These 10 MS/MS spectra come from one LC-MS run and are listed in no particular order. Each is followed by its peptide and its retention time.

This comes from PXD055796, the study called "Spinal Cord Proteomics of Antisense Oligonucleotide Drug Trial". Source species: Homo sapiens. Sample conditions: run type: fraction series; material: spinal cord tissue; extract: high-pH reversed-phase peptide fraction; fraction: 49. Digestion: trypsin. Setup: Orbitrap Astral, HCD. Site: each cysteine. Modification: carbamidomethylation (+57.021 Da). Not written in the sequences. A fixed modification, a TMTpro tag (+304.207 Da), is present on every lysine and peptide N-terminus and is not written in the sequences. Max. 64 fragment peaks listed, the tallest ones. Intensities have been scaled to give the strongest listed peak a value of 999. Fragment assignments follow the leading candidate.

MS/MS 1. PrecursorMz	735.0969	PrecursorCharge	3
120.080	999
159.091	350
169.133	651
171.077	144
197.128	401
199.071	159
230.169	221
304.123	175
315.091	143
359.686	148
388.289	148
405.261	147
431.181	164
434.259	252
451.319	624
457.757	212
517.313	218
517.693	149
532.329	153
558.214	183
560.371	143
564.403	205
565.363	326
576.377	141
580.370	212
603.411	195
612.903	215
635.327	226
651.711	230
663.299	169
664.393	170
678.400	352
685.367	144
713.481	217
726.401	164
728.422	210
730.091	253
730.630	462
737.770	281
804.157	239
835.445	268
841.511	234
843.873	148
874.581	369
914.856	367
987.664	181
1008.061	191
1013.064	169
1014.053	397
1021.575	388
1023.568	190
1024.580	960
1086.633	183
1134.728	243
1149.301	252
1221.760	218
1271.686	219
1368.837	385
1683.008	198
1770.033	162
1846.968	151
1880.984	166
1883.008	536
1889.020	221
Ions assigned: 874.581 (y5); 987.664 (y6 +L); 1134.728 (y7 +F); 1221.760 (y8 +S); 1368.837 (y9 +F); 1683.008 (y12 +NTV); 1770.033 (y13 +S); 434.259 (b1 +E); 635.327 (b3 +SN); 835.445 (b5 +TV); 603.411 (internal-GLK); 120.080 (imm F)
Best candidate: ESNTVFSFLGLKPR - 99%
Elution time: 12.3 minutes

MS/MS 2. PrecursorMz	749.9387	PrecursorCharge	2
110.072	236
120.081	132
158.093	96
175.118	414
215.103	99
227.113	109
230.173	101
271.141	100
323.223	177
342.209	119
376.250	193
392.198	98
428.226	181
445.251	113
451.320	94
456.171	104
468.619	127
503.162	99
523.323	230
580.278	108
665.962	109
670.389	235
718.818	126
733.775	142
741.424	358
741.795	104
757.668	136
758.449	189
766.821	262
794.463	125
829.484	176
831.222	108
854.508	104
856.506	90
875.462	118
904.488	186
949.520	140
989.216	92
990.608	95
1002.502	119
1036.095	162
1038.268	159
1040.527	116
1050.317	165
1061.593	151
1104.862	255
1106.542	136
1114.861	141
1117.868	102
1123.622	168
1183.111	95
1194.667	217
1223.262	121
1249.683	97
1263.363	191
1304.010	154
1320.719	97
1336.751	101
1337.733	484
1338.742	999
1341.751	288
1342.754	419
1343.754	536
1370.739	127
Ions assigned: 175.118 (y1 +R); 445.251 (y4 +NGV); 758.449 (y7 +LVT); 829.484 (y8 +A); 1123.622 (y10 +FF); 376.250 (b1 +A); 523.323 (b2 +F); 670.389 (b3 +F); 741.424 (b4 +A); 854.508 (b5 +L); 158.093 (y1-NH3); 428.226 (y4-NH3); 271.141 (internal-NGV); 120.081 (imm F)
Best candidate: AFFALVTNGVR - 99%
Elution time: 12.5 minutes

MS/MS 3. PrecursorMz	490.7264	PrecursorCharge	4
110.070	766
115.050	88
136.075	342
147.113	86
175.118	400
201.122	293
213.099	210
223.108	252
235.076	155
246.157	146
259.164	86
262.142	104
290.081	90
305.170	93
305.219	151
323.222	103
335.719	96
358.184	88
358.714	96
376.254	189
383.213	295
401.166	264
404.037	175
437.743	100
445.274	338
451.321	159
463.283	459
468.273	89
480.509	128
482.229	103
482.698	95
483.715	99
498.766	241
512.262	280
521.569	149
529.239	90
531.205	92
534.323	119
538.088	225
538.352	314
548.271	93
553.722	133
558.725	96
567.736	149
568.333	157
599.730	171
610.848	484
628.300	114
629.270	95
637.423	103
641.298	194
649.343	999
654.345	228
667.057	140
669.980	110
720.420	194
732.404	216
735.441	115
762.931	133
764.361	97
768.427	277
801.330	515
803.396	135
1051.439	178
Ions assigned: 175.118 (y1 +R); 246.157 (y2 +A); 383.213 (y3 +H); 512.262 (y4 +E); 641.298 (y5 +E); 801.330 (y6 +C); 401.166 (y6++); 482.698 (y7++ +Y); 1051.439 (y8 +S); 599.730 (y9++ +M[+15.9949]); 376.254 (b1 +A); 463.283 (b2 +S); 534.323 (b3 +A); 649.343 (b4 +D); 567.736 (y9-CH4SO++); 445.274 (b2-H2O); 235.076 (internal-M[+15.9949]S); 290.081 (internal-CE); 110.070 (imm H); 136.075 (imm Y)
Best candidate: ASADLM[+15.9949]SYCEEHAR - 99%
Elution time: 2.0 minutes

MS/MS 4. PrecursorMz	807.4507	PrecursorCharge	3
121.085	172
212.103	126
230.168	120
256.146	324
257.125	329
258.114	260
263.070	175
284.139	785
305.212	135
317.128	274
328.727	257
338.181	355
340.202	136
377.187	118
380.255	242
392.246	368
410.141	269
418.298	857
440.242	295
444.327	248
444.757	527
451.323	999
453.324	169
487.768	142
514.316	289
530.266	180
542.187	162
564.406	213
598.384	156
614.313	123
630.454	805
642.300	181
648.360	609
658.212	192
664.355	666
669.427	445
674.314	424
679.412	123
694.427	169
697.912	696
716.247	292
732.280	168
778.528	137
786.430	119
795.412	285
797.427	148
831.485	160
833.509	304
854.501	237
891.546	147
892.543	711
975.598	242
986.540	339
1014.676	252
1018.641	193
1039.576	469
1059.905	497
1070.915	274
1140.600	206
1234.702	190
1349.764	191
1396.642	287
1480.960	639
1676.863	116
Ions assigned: 451.323 (y1 +K); 598.384 (y2 +F); 669.427 (y3 +A); 854.501 (y5 +NA); 418.298 (b1 +I); 630.454 (b3 +VI); 892.543 (b5 +FD); 1039.576 (b6 +M[+15.9949]); 257.125 (internal-NAA); 317.128 (internal-MNA); 305.212 (whole tag)
Best candidate: IVIFDM[+15.9949]PWLMNAAFK - 95%
Elution time: 16.3 minutes

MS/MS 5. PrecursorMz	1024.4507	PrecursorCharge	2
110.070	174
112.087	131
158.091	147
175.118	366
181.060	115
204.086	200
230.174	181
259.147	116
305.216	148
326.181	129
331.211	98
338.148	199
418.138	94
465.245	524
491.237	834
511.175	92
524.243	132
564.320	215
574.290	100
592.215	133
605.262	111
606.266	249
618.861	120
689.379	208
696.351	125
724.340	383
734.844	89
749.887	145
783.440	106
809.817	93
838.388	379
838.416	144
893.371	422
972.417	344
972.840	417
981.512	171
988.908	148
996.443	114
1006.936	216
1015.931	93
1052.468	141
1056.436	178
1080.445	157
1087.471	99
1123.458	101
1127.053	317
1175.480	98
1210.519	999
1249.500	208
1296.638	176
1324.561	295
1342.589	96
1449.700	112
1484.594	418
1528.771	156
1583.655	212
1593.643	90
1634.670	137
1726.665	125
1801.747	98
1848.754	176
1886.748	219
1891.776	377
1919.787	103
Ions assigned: 175.118 (y1 +R); 331.211 (y3 +GV); 491.237 (y4 +C); 606.266 (y5 +D); 893.371 (y8 +TGE); 1056.436 (y9 +Y); 1210.519 (y11 +PG); 1324.561 (y12 +N); 1484.594 (y13 +C); 1583.655 (y14 +V); 465.245 (b1 +C); 564.320 (b2 +V); 724.340 (b3 +C); 838.388 (b4 +N); 158.091 (y1-NH3); 696.351 (a3); 1015.931 (parent-NH3++); 112.087 (imm R-NH3); 305.216 (whole tag)
Best candidate: CVCNPGYTGEDCGVR - 99%
Elution time: 2.4 minutes

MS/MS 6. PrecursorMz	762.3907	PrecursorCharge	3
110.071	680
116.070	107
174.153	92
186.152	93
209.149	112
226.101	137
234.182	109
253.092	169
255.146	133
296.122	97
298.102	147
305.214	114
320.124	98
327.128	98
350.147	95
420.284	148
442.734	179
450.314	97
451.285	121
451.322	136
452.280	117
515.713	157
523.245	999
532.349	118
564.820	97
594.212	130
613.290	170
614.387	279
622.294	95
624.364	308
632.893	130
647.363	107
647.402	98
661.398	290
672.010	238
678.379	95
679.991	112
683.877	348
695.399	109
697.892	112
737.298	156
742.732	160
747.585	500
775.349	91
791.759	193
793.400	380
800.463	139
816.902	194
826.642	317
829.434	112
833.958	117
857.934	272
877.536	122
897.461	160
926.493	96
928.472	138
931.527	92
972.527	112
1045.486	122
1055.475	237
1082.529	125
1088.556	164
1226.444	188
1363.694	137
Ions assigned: 451.322 (y1 +K); 614.387 (y2 +Y); 800.463 (y4 +DA); 452.280 (b1 +F); 678.379 (b3 +PE); 793.400 (b4 +D); 1045.486 (b6 +HD); 523.245 (b6++); 622.294 (b8++ +PT); 613.290 (b8-H2O++); 594.212 (internal-PEDHD); 110.071 (imm H); 305.214 (whole tag)
Best candidate: FPEDHDPTIEDAYK - 99%
Elution time: 6.5 minutes

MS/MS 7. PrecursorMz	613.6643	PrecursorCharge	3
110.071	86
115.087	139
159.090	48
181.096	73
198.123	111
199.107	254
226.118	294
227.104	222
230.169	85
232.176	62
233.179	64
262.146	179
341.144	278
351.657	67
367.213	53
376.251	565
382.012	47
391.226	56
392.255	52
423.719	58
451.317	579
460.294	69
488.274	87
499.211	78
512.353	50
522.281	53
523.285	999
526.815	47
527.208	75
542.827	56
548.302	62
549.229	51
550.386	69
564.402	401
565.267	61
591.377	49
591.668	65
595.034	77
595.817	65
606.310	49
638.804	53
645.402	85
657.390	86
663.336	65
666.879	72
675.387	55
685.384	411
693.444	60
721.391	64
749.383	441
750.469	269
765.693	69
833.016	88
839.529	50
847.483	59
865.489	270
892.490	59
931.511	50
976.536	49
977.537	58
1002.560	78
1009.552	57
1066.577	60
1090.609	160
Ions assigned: 451.317 (y1 +K); 564.402 (y2 +L); 693.444 (y3 +E); 750.469 (y4 +G); 865.489 (y5 +D); 1090.609 (y7 +PQ); 376.251 (b1 +A); 523.285 (b2 +M[+15.9949]); 749.383 (b4 +PE); 847.483 (y5-H2O); 976.536 (y6-NH3); 488.274 (y6-H2O++); 685.384 (b4-CH4SO); 198.123 (internal-PQ-CO); 199.107 (internal-PE-CO); 226.118 (internal-PQ); 227.104 (internal-PE); 341.144 (internal-PQD); 527.208 (internal-PQDGE); 977.537 (y6-NH3 M+1)
Best candidate: AM[+15.9949]PEPQDGELK - 99%
Elution time: 3.2 minutes

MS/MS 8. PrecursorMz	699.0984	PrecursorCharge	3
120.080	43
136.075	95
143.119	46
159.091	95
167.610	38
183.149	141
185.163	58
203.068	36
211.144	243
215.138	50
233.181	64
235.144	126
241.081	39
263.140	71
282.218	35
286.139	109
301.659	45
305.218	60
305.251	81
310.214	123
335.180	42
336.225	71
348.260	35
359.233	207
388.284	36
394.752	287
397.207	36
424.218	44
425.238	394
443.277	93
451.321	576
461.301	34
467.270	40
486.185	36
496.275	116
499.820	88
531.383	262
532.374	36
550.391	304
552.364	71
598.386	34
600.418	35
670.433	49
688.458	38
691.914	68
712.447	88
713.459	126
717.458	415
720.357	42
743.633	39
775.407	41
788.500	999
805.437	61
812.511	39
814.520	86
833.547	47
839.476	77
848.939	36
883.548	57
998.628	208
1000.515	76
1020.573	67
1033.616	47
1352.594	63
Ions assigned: 451.321 (y1 +K); 550.391 (y2 +V); 713.459 (y3 +Y); 812.511 (y4 +V); 883.548 (y5 +A); 531.383 (b2 +LL); 717.458 (b3 +W); 788.500 (b4 +A); 998.628 (b6 +PL); 183.149 (internal-PL-CO); 211.144 (internal-PL); 235.144 (internal-VY-CO); 263.140 (internal-VY); 286.139 (internal-VDA); 310.214 (internal-PLV); 425.238 (internal-PLVD); 496.275 (internal-PLVDA); 136.075 (imm Y); 159.091 (imm W)
Best candidate: LLWAPLVDAVYVK - 99%
Elution time: 16.1 minutes

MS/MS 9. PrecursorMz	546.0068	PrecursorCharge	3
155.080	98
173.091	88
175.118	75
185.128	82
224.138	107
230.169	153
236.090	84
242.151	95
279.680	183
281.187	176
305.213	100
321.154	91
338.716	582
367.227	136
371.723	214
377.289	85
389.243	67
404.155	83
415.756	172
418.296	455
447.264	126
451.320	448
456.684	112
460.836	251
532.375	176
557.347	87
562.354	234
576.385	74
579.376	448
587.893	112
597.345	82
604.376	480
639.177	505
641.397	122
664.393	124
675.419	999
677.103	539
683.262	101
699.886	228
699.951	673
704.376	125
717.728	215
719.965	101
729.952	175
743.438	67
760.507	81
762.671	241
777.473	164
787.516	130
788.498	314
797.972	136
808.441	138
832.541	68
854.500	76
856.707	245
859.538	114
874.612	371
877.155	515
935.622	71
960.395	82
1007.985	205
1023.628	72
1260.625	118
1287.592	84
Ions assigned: 451.320 (y1 +K); 579.376 (y2 +Q); 338.716 (y3++ +P); 777.473 (y4 +T); 389.243 (y4++); 418.296 (b1 +L); 604.376 (b2 +W); 675.419 (b3 +A); 788.498 (b4 +L); 859.538 (b5 +A); 562.354 (y2-NH3); 415.756 (y5-H2O++); 576.385 (a2); 760.507 (a4); 305.213 (whole tag)
Best candidate: LWALATPQK - 99%
Elution time: 10.6 minutes

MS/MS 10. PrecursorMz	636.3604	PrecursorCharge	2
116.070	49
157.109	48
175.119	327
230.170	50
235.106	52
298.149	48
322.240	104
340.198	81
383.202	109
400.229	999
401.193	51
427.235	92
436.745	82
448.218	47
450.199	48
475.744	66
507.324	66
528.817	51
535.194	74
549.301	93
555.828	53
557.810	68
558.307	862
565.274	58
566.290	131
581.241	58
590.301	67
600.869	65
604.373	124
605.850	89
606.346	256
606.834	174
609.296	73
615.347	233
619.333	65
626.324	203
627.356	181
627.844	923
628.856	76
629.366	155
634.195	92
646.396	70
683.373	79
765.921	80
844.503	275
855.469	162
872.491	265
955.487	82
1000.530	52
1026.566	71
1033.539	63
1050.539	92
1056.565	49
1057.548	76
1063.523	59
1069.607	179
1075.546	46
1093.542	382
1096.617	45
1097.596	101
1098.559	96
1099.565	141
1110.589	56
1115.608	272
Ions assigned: 175.119 (y1 +R); 400.229 (y4 +PGA); 626.324 (y6 +PE); 427.235 (y8++ +AR); 646.396 (b3 +NAR); 872.491 (b5 +PE); 436.745 (b5++); 1026.566 (b7 +PG); 1097.596 (b8 +A); 549.301 (b8++); 157.109 (y1-H2O); 383.202 (y4-NH3); 609.296 (y6-NH3); 629.366 (b3-NH3); 855.469 (b5-NH3); 1069.607 (a8); 627.356 (parent-H2O++); 627.844 (parent-NH3++)
Best candidate: NARPEPGAR - 95%
Elution time: 1.3 minutes